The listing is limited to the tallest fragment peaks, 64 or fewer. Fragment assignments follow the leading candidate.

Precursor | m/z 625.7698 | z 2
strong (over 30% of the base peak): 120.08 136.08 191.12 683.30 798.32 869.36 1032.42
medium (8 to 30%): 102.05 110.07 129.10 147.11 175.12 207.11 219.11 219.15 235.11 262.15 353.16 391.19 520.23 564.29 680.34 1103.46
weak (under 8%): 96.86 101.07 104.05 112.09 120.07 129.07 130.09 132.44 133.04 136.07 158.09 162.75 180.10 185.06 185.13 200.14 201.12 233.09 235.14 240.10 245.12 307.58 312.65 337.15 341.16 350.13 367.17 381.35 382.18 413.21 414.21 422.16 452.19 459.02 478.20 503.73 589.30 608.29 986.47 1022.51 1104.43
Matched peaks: 175.12 is y1 +R, 262.15 is y2 +S, 391.19 is y3 +E, 520.23 is y4 +E, 683.30 is y5 +Y, 798.32 is y6 +D, 869.36 is y7 +A, 1032.42 is y8 +Y, 1103.46 is y9 +A, 219.11 is b2 +FA, 382.18 is b3 +Y, 158.09 is y1-NH3, 245.12 is y2-NH3, 191.12 is a2, 207.11 is internal AY-CO, 235.11 is internal AY, 350.13 is internal YAD, 102.05 is imm(E), 112.09 is imm(R-NH3), 120.08 is imm(F), 136.08 is imm(Y)
Putative peptide: FAYADYEESR
Estimated probability: 0.99
Modifications: none; Formula: C56H75N13O20; Explained intensity: 75%; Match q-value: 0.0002; Source protein: Cleavage stimulation factor subunit 3 (Cstf3, Q99LI7); Protein positions: 344-353; Organism: Mus musculus; Specificity: one end was not made by the enzyme; Stretches of unproven order: none

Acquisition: Organism(s): Mus musculus. Digest: trypsin. Recorded on Q Exactive Plus.